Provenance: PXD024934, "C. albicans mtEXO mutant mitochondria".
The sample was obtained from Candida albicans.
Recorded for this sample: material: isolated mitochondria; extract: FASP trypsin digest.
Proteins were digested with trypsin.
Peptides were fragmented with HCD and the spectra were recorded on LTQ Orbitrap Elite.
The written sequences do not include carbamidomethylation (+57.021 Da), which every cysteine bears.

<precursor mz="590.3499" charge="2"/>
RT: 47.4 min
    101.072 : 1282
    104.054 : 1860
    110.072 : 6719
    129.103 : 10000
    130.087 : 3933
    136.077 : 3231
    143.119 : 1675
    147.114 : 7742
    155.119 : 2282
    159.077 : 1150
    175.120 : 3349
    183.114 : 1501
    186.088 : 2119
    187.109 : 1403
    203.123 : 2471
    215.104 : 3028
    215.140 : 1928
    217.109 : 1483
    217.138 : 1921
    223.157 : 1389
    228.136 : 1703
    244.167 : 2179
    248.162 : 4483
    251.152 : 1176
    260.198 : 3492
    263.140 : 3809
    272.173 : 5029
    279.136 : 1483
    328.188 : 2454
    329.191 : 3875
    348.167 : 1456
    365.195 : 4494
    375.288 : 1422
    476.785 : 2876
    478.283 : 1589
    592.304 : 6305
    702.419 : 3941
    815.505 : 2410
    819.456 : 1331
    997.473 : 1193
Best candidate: LNHILNNITK [0.99]
Formula: C52H90N16O15
Calculated mass: 1178.6772 Da
Error: +6.9 ppm
Bond coverage: 6 of 9
Source protein: Mitochondrial import inner membrane translocase subunit TIM23 (TIM23, Q59YG5)
Position in protein: 131-140
Observed mass: 1178.685 Da
Stretches of unproven order: L1-N2, L5-N7
Fragment matches:
129.103 → y1-H2O+
147.114 → y1+
110.072 → immonium H
365.195 → b3+
248.162 → y2+
702.419 → y6+
130.087 → y1-NH3+
476.785 → y8++
815.505 → y7+
228.136 → b2+
478.283 → b4+
348.167 → b3-NH3+
819.456 → b7+